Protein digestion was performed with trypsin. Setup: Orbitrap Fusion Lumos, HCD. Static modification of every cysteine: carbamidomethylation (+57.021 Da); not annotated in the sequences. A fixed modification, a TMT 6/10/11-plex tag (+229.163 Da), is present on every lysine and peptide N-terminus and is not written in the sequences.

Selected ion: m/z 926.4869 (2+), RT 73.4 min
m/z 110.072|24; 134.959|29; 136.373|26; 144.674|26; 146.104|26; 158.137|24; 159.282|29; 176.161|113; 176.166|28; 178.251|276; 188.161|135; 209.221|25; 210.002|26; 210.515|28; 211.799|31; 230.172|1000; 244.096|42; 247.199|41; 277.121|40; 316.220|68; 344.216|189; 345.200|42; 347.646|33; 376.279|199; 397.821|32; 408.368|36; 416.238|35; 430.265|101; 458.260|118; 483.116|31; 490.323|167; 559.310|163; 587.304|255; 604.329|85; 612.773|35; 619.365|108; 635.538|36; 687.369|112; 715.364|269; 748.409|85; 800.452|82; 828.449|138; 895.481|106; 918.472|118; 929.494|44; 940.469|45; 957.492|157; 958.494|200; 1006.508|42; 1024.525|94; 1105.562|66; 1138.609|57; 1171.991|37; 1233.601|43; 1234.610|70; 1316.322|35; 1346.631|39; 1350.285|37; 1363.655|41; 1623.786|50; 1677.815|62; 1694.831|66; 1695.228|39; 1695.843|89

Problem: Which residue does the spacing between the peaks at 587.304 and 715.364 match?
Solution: A residue mass of 128.059, that of glutamine (Q), matches the observed gap of 128.060.

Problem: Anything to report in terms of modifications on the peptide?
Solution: None to report.

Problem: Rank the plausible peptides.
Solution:
  NNEQLEFEENK, probability 0.99

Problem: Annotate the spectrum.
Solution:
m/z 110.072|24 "n/a"; 134.959|29 "n/a"; 136.373|26 "n/a"; 144.674|26 "n/a"; 146.104|26 "n/a"; 158.137|24 "n/a"; 159.282|29 "n/a"; 176.161|113 "n/a"; 176.166|28 "n/a"; 178.251|276 "n/a"; 188.161|135 "n/a"; 209.221|25 "n/a"; 210.002|26 "n/a"; 210.515|28 "n/a"; 211.799|31 "n/a"; 230.172|1000 "tag ion"; 244.096|42 "n/a"; 247.199|41 "n/a"; 277.121|40 "n/a"; 316.220|68 "a1"; 344.216|189 "b1"; 345.200|42 "n/a"; 347.646|33 "n/a"; 376.279|199 "y1"; 397.821|32 "n/a"; 408.368|36 "n/a"; 416.238|35 "n/a"; 430.265|101 "a2"; 458.260|118 "b2"; 483.116|31 "n/a"; 490.323|167 "y2"; 559.310|163 "a3"; 587.304|255 "b3"; 604.329|85 "n/a"; 612.773|35 "n/a"; 619.365|108 "y3"; 635.538|36 "n/a"; 687.369|112 "a4"; 715.364|269 "b4"; 748.409|85 "y4"; 800.452|82 "a5"; 828.449|138 "b5"; 895.481|106 "y5"; 918.472|118 "n/a"; 929.494|44 "a6"; 940.469|45 "b6-17"; 957.492|157 "b6"; 958.494|200 "n/a"; 1006.508|42 "y6-18"; 1024.525|94 "y6"; 1105.562|66 "n/a"; 1138.609|57 "n/a"; 1171.991|37 "n/a"; 1233.601|43 "b8"; 1234.610|70 "n/a"; 1316.322|35 "n/a"; 1346.631|39 "n/a"; 1350.285|37 "n/a"; 1363.655|41 "n/a"; 1623.786|50 "n/a"; 1677.815|62 "n/a"; 1694.831|66 "n/a"; 1695.228|39 "n/a"; 1695.843|89 "n/a"

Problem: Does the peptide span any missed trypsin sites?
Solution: No, none.

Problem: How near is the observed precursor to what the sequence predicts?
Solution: Calculation gives m/z 926.4781, hence an error of +9.5 ppm.

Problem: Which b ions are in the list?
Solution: b1, b2, b3, b4, b5, b6 and b8.